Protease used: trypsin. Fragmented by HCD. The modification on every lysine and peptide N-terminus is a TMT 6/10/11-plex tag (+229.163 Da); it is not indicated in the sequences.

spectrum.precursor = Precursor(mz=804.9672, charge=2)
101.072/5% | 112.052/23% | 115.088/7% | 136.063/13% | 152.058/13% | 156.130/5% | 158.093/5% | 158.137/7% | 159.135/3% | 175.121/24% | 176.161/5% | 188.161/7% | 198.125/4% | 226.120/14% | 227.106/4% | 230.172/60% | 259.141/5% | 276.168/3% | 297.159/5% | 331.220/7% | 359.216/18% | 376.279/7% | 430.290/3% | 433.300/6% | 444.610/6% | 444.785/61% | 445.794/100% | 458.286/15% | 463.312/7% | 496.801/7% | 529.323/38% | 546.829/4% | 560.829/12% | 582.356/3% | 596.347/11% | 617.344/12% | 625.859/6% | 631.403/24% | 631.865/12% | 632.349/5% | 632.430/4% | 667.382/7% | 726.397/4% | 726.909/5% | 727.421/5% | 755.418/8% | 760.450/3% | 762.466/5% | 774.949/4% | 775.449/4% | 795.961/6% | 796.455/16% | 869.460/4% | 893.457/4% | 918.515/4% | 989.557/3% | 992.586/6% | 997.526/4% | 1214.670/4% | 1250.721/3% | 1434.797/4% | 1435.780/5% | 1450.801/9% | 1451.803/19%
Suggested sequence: EKFEQAAATR - firm
Explained intensity: 31%
Cleavages seen: 8 of 9
Precursor neutral mass: 1607.920 Da
Annotated peaks: 175.121 [y1]; 276.168 [y2]; 617.344 [y6]; 893.457 [y8]; 1250.721 [y9]; 625.859 [y9 2+]; 359.216 [b1]; 992.586 [b4]; 560.829 [b5 2+]; 596.347 [b6 2+]; 631.865 [b7 2+]; 667.382 [b8 2+]; 1434.797 [b9]; 158.093 [y1-NH3]; 259.141 [y2-NH3]; 331.220 [a1]; 795.961 [prec-H2O 2+]; 796.455 [prec-NH3 2+]; 101.072 [imm Q]; 230.172 [tag ion]